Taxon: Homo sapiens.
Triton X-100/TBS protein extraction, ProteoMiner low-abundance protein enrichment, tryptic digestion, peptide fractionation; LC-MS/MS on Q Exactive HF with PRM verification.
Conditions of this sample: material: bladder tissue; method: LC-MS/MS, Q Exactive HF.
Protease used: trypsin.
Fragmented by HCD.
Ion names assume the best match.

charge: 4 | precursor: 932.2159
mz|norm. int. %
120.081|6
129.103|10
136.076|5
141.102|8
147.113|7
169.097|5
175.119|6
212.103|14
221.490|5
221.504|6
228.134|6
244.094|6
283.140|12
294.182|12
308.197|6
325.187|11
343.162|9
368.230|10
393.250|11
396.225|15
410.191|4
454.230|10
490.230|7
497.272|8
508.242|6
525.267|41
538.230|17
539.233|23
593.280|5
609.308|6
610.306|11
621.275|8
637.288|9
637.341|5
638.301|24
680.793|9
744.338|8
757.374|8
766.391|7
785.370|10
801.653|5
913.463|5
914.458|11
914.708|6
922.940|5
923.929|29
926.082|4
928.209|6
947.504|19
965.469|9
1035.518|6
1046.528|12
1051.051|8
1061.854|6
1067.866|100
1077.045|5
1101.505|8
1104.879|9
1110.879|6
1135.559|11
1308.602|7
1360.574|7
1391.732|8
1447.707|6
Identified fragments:
ion	m/z
y1-H2O	129.103
a2	141.102
y1	147.113
b2	169.097
b3	283.140
int. PPL	308.197
int. PNL	325.187
a4	368.230
b4	396.225
int. PNLE	454.230
a5	497.272
b5-NH3	508.242
b5	525.267
y34⁴⁺	914.458
y34⁴⁺+i	914.708
y18²⁺	947.504
y27³⁺	965.469
y29³⁺	1035.518
y30³⁺	1067.866
y21²⁺	1077.045
y11	1101.505
y31³⁺	1110.879
y27²⁺	1447.707
What it could be: {"APNLEPPLPEEEKEGSDLRPVVIDGSNVAMSHGNK": "90%"}
Formula: C159H257N45O56S | Error: -0.6 ppm | Share of listed intensity explained: 47% | Bond coverage: 11 of 34 | Organism: Homo sapiens | Order not fixed by the main ion series: P7-L8, P9-E14, G15-D17, L18-D24, G25-N34